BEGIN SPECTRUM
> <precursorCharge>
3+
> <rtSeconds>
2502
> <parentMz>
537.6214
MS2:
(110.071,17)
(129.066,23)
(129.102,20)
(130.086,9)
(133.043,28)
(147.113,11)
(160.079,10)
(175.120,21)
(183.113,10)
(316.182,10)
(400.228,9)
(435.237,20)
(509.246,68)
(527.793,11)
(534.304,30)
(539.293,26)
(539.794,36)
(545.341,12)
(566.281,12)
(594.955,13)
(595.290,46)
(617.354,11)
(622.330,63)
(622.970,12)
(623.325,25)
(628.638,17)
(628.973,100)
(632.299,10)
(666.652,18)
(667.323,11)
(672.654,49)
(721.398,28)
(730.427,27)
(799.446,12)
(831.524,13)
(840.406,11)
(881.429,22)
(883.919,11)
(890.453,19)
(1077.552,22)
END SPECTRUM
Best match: VPTHVPVC(+57.02)VLGNYR
Probability: 99%
Calculated monoisotopic mass: 1609.8399 Da; Precursor error: +1.5 ppm; Bond coverage: 8 of 13; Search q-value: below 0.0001; Order not shown by the fragments: V1-H4, G11-Y13
Assigned peaks:
- y1 +R, 175.120
- y4 +GNY, 509.246
- y5 +L, 622.330
- y6 +V, 721.398
- y7 +C(+57.02), 881.429
- y9 +PV, 1077.552
- b4, 435.237
- b5 +V, 534.304
- b6++ +P, 316.182
- b7 +V, 730.427
- b8 +C(+57.02), 890.453
- imm. H, 110.071
- imm. C(cam), 133.043

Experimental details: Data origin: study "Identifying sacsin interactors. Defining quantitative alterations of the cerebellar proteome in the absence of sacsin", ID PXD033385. Organisms in this study: Homo sapiens and Mus musculus. Sample details: strain: C57BL/6; material: cerebellum; genotype: Sacs knockout; extract: whole tissue lysate (8 M urea); method: Orbitrap Exploris 480. Enzyme: trypsin. The fragmentation method was HCD.